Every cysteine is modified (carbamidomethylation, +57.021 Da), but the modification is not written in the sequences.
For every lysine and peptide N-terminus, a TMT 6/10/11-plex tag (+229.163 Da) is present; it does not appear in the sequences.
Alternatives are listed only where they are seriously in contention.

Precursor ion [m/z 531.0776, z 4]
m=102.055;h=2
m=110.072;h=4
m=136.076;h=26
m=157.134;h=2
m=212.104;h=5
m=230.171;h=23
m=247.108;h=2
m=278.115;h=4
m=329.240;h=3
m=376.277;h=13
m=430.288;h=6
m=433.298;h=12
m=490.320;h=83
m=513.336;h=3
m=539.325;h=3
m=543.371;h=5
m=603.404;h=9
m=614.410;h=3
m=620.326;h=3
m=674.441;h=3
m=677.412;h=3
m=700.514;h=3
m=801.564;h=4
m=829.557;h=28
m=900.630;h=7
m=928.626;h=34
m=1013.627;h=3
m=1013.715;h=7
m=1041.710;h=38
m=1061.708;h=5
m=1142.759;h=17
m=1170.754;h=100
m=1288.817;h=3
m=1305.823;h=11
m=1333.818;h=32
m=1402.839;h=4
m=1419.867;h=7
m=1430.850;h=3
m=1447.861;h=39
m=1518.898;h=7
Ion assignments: 1170.754 -> b6, 490.320 -> y3, 1447.861 -> b8, 1041.710 -> b5, 928.626 -> b4, 1333.818 -> b7, 829.557 -> b3, 136.076 -> Y immonium, 230.171 -> cleaved tag, 1142.759 -> a6, 376.277 -> y1, 433.298 -> y2, 1305.823 -> a7, 603.404 -> y4, 1419.867 -> a8, 900.630 -> a4, 1013.715 -> a5, 1518.898 -> b9, 278.115 -> int YN, 801.564 -> a3, 700.514 -> b2, 674.441 -> y5, 102.055 -> E immonium
Candidates: {"LKEVLEYNAIGGK": "confident"}
Modifications: only the fixed ones
Chemical formula: C89[13C]12H168N19[15N]3O26
Monoisotopic mass: 2120.2814 Da
Precursor mass error: -0.0 ppm
Matched intensity: 89%
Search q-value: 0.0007
Protein match: Farnesyl pyrophosphate synthase (FDPS, P14324)
Location: 111-123
Order not shown by the fragments: L1-K2

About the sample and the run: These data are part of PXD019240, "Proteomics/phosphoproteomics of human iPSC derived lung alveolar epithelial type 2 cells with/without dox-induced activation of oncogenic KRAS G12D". Source organism: Homo sapiens. Recorded for this sample: strain: iPSC line with NKX2-1 GFP and SFTPC tdTomato reporters; material: iPSC-derived alveolar epithelial type 2 cells; genotype: doxycycline-inducible KRAS G12D in AAVS1; extract: whole proteome; tmt mix: doxycycline vs vehicle. Proteins were proteolysed with trypsin. Spectrometer: Q Exactive HF-X. Processing: isotope clusters collapsed and converted to charge 1; other peaks left as measured.